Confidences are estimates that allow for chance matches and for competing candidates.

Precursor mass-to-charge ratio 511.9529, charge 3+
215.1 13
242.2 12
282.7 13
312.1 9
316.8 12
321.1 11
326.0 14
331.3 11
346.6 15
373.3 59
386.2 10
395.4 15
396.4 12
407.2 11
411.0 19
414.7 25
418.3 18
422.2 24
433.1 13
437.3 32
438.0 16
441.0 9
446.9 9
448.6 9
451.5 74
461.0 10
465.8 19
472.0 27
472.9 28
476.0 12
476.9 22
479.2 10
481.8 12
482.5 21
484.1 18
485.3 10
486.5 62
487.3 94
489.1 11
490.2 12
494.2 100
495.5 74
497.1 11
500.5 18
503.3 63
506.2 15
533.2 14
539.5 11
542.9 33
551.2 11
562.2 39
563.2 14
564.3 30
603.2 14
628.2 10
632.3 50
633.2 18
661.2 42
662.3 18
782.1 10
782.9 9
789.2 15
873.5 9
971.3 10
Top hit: (+304.21)-EVVLQVEEER (prob. 99%)
Formula: C60[13C]7H113N15[15N]2O23; Calculated monoisotopic mass: 1532.8371 Da; Precursor mass error: -0.1 ppm; Intensity explained: 36%; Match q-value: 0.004; Taxon: Homo sapiens; Neutral mass: 1532.837 Da; Residues the ladder does not order: E1-V2, E8-R10
Peaks accounted for: y5++ at 331.3, b4++ at 373.3, y6++ at 395.4, y3+ at 433.1, b5++ at 437.3, y7++ at 451.5, b6++ at 487.3, b2+ at 533.2, b7++ or y9++ at 551.2, y4+ at 562.2, y4+ isotope at 563.2, b3+ at 632.3, b3+ isotope at 633.2, y5+ at 661.2, y5+ isotope at 662.3, y6+ at 789.2, b5+ at 873.5

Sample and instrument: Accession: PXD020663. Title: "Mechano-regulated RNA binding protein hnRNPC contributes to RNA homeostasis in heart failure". Source organism: Homo sapiens. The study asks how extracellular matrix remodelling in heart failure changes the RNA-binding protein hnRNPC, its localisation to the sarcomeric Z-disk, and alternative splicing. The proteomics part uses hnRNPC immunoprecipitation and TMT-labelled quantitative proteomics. For digestion, trypsin was used. Mass spectrometer: Orbitrap Fusion Lumos. Fragmentation method: CID. The fragment scans are low resolution (about ±0.5 m/z).